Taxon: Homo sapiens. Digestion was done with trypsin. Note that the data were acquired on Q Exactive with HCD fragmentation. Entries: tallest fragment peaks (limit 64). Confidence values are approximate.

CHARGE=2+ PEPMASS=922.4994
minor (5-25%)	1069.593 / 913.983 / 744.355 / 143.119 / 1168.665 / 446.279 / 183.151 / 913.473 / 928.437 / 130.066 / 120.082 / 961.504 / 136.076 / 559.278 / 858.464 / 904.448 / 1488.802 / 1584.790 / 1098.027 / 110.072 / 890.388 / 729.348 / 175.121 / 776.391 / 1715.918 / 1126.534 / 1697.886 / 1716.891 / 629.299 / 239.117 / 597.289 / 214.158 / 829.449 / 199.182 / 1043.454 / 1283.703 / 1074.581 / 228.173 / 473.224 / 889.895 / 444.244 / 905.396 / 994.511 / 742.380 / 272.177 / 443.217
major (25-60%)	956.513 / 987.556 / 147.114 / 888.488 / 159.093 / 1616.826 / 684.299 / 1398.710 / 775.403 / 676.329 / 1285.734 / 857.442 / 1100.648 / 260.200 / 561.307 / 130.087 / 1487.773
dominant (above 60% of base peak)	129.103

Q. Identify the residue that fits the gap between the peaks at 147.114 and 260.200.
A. The two peaks differ by 113.086; this matches leucine or isoleucine (L/I), residue mass 113.084.

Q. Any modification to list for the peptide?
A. Yes. What should be reported: deamidation on Q3.

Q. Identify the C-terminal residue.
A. That is lysine (K).

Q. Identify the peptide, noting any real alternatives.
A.
#1 KVQ[Deamidated]SDGQIVLVDDWIK - 0.99

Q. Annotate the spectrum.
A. 129.103 is y1-H2O, 130.087 is y1-NH3, 147.114 is y1, 159.093 is imm. W, 228.173 is b2, 260.200 is y2, 443.217 is LVDD internal, 444.244 is b4, 446.279 is y3, 559.278 is b5, 561.307 is y4, 676.329 is y5, 744.355 is b7, 775.403 is y6, 829.449 is a8, 857.442 is b8, 858.464 is y15++, 888.488 is y7, 913.983 is parent-NH3++, 956.513 is b9, 987.556 is y8, 1069.593 is b10, 1100.648 is y9, 1168.665 is b11, 1283.703 is b12, 1285.734 is y11, 1398.710 is b13, 1487.773 is y13, 1584.790 is b14, 1616.826 is y14, 1697.886 is b15, 1715.918 is y15

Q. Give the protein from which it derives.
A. ATP-dependent RNA helicase A (DHX9, Q08211), residues 1074 to 1089.

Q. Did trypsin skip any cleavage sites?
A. missed=1; after K1.